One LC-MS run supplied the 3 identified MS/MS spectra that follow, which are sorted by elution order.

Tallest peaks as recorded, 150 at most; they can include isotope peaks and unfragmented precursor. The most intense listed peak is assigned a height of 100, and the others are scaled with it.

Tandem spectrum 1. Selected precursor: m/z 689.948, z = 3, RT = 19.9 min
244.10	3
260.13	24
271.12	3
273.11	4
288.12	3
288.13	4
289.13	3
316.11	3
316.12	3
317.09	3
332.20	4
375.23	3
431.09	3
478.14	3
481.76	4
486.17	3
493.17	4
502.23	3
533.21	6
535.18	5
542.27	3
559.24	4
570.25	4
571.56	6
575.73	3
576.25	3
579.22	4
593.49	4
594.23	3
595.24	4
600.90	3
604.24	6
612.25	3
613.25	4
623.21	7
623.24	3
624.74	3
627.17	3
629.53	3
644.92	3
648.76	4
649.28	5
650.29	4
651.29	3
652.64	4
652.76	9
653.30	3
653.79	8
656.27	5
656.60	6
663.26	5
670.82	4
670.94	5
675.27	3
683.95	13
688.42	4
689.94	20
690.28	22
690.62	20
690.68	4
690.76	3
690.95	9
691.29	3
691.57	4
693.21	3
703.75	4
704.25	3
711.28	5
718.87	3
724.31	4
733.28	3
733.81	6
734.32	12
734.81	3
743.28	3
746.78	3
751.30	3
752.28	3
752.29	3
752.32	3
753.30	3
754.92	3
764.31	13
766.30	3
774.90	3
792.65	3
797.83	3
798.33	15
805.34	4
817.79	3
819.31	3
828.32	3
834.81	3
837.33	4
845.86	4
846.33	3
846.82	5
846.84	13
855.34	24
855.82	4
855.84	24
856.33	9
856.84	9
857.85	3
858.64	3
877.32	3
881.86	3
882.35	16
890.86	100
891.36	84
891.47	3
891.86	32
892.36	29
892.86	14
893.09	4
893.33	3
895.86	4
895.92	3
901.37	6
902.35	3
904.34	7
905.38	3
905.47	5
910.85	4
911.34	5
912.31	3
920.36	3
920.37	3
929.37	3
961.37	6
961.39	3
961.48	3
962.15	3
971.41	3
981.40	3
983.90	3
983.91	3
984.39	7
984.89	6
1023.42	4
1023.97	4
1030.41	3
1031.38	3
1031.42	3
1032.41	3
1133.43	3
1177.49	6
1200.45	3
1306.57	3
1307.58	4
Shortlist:
1. TWADEC(+57.02)KFEHN(+0.98)NC(+57.02)LDK [90%]
2. TWADEC(+57.02)KFEHNN(+0.98)C(+57.02)LDK [5%]
These differ only in where the modification sits.
Fragment matches (first sequence): 649.28: y5, 764.31: y6, 901.37: y7, 1030.41: y8, 1177.49: y9, 653.30: y10^2, 797.83: y12^2, 855.34: y13^2, 890.86: y14^2, 983.91: y15^2, 656.27: y15^3, 288.13: b2, 652.76: b10^2, 961.37: b15^2, 724.31: y11-18^2, 846.33: y13-18^2, 846.84: y13-17^2, 881.86: y14-18^2, 882.35: y14-17^2, 575.73: b9-17^2, 260.13: a2, 683.95: parent-18^3, 689.94: parent^3, 542.27: int(KFEH), 690.28: parent^3 13C, 690.62: parent^3 13C2, 690.95: parent^3 13C3, 855.84: y13^2 13C, 891.36: y14^2 13C, 891.86: y14^2 13C2, 892.36: y14^2 13C3, 1031.42: y8 13C

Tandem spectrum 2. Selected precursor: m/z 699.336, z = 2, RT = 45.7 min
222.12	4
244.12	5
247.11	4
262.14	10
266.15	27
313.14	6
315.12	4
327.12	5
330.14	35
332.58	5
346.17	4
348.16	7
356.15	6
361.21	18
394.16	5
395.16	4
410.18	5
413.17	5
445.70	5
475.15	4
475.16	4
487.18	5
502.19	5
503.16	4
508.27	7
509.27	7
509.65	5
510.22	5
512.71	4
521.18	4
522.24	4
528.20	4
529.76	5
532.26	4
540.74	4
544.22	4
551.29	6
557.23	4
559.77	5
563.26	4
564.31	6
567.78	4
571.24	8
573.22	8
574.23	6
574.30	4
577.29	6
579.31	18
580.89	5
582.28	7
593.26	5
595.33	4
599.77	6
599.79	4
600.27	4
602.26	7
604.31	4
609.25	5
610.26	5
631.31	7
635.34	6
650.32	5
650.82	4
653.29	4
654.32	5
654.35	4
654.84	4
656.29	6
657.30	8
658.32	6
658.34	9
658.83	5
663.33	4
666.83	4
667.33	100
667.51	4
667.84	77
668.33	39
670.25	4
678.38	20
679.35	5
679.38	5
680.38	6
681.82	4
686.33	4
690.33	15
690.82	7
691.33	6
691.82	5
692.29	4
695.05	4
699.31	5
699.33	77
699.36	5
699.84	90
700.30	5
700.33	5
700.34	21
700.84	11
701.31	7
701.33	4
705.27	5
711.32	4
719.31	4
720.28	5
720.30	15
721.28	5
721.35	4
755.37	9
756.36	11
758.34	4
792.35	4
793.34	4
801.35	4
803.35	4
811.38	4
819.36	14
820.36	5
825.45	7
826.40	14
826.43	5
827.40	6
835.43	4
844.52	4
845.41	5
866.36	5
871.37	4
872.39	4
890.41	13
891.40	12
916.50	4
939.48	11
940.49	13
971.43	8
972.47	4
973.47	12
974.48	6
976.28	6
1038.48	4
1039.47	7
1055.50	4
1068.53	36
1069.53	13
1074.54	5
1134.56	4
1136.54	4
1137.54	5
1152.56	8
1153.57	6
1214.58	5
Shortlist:
1. T(-18.01)VM(+15.99)ENFVAFVDK [85%]
Fragment matches: 262.14: y2, 361.21: y3, 508.27: y4, 579.31: y5, 678.38: y6, 825.45: y7, 939.48: y8, 1068.53: y9, 330.14: b3, 573.22: b5, 720.30: b6, 819.36: b7, 890.41: b8, 1136.54: b10, 244.12: y2-18, 599.77: y10-17^2, 266.15: b3-64, 801.35: b7-18, 826.40: b8-64, 872.39: b8-18, 973.47: b9-64, 690.33: parent-18^2, 699.33: parent^2, 679.38: y6 13C, 699.84: parent^2 13C, 700.34: parent^2 13C2, 820.36: b7 13C, 827.40: b8-64 13C, 940.49: y8 13C, 974.48: b9-64 13C, 1069.53: y9 13C, 1137.54: b10 13C

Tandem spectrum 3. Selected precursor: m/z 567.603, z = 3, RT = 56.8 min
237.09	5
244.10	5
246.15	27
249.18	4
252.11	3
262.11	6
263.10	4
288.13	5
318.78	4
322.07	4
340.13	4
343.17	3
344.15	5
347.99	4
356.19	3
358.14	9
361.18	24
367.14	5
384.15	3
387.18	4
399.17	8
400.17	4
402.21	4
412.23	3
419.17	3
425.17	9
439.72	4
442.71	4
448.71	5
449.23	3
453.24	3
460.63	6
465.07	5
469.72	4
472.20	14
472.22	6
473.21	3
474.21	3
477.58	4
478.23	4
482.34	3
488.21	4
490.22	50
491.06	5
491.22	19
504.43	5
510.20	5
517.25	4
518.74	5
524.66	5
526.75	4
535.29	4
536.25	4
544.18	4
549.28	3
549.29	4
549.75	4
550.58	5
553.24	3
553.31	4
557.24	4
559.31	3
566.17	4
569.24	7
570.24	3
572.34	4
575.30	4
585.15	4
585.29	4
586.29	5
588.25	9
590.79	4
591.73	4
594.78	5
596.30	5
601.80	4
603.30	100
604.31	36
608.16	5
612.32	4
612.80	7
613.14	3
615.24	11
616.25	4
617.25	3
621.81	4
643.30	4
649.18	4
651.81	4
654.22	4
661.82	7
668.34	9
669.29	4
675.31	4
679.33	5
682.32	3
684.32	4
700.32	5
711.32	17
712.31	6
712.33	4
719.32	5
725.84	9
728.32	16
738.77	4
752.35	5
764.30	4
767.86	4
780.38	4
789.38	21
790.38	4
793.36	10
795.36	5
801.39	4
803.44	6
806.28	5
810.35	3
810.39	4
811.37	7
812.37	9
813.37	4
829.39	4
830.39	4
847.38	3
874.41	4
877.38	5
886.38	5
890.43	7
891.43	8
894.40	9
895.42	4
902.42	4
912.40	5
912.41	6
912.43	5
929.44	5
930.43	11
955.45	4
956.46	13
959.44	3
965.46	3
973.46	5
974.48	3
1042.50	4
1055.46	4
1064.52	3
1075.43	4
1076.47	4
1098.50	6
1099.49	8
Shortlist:
1. DTFNHLT(-18.01)TWLEDAR [85%]
Fragment matches: 246.15: y2, 361.18: y3, 490.22: y4, 603.30: y5, 789.38: y6, 890.43: y7, 973.46: y8, 612.32: y10^2, 615.24: b5, 728.32: b6, 811.37: b7, 912.41: b8, 1098.50: b9, 549.75: b9^2, 343.17: y3-18, 344.15: y3-17, 472.20: y4-18, 585.29: y5-18, 955.45: y8-18, 956.46: y8-17, 478.23: y8-18^2, 711.32: b6-17, 793.36: b7-18, 894.40: b8-18, 719.32: b12-18^2, 288.13: int(TW), 399.17: int(FNH), 473.21: y4-18 13C, 491.22: y4 13C, 604.31: y5 13C, 616.25: b5 13C

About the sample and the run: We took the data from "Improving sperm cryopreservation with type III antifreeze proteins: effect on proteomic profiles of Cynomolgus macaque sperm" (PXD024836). Sample conditions: organism: Macaca fascicularis; material: sperm. Digestion enzyme: trypsin. Spectra from timsTOF Pro.